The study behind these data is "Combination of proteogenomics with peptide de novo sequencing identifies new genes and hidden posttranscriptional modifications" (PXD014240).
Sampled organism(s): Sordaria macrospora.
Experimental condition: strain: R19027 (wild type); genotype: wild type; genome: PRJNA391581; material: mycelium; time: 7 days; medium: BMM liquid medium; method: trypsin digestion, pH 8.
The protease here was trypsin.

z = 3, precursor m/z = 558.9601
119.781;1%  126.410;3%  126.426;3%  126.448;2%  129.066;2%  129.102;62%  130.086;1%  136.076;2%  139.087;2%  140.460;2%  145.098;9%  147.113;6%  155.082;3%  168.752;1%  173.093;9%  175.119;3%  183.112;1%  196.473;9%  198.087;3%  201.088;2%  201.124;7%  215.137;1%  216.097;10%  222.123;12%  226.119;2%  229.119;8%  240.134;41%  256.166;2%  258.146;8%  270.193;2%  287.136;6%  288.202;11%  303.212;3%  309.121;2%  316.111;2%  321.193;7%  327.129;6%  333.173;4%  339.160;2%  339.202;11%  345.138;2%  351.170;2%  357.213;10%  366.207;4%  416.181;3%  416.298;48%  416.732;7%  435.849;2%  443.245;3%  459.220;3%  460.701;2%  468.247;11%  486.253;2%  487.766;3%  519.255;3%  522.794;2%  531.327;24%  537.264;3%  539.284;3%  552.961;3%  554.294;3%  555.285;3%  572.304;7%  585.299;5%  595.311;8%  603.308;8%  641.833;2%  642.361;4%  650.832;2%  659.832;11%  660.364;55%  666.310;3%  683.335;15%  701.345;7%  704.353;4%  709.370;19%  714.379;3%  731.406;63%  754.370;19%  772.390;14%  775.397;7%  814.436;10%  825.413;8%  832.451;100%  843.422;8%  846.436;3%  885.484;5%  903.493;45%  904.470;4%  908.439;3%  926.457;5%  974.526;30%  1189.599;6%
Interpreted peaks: 147.113 = y1 +K | 303.212 = y2 +R | 416.298 = y3 +L | 531.327 = y4 +D | 660.364 = y5 +E | 731.406 = y6 +A | 366.207 = y6++ | 832.451 = y7 +T | 416.732 = y7++ | 903.493 = y8 +A | 974.526 = y9 +A | 487.766 = y9++ | 1189.599 = y11 +SQ | 595.311 = y11++ | 659.832 = y12++ +E | 709.370 = y13++ +V | 258.146 = b2 +EK | 357.213 = b3 +V | 486.253 = b4 +E | 701.345 = b6 +SQ | 351.170 = b6++ | 772.390 = b7 +A | 843.422 = b8 +A | 129.102 = y1-H2O | 130.086 = y1-NH3 | 642.361 = y5-H2O | 714.379 = y6-NH3 | 814.436 = y7-H2O | 885.484 = y8-H2O | 443.245 = y8-H2O++ | 650.832 = y12-H2O++ | 240.134 = b2-H2O | 339.202 = b3-H2O | 468.247 = b4-H2O | 555.285 = b5-H2O | 683.335 = b6-H2O | 754.370 = b7-H2O | 825.413 = b8-H2O | 926.457 = b9-H2O | 552.961 = precursor-H2O+++ | 145.098 = internal AT-CO | 155.082 = internal AT-H2O | 173.093 = internal AT | 198.087 = internal SQ-H2O | 201.088 = internal AE | 201.124 = internal VE-CO | 216.097 = internal SQ | 229.119 = internal VE | 270.193 = internal LR | 287.136 = internal SQA | 327.129 = internal ESQ-H2O | 345.138 = internal ESQ | 416.181 = internal ESQA
Possible identities:
1) EKVESQAATAEDLRK (prob. 99%)
Mods: none | Chemical formula: C69H119N21O27 | Theoretical neutral mass: 1673.8584 Da | Bond coverage: 12 of 14 | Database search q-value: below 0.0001 | From protein: Cobalamin-independent methionine synthase MetE C-terminal/archaeal domain-containing protein (SMACR_06023, A0A8S8ZCZ2) | Residues: 98-112 | Species: Sordaria macrospora